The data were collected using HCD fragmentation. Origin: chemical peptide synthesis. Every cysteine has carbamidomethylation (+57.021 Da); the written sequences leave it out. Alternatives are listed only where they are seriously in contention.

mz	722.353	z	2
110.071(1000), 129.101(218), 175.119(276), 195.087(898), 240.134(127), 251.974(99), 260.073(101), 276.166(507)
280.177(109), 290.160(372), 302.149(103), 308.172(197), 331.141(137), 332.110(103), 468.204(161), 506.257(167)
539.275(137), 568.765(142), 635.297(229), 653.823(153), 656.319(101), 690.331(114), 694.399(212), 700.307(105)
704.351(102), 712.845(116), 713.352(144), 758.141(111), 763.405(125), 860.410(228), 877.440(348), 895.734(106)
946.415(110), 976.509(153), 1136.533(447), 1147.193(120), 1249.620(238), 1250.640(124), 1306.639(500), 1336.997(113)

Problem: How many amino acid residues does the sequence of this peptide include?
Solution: 12 amino acid residues.

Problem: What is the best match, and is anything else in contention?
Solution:
  HGLCVNKETETR - 99%

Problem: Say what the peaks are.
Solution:
immonium H	110.071
y1	175.119
b2	195.087
y2	276.166
a3	280.177
b3-H2O	290.160
b3	308.172
internal GLC	331.141
b4	468.204
y4	506.257
y9²⁺	568.765
y5	635.297
y11²⁺	653.823
parent-H2O²⁺	713.352
y7-NH3	860.410
y7	877.440
y8	976.509
y9	1136.533
y10	1249.620
y11	1306.639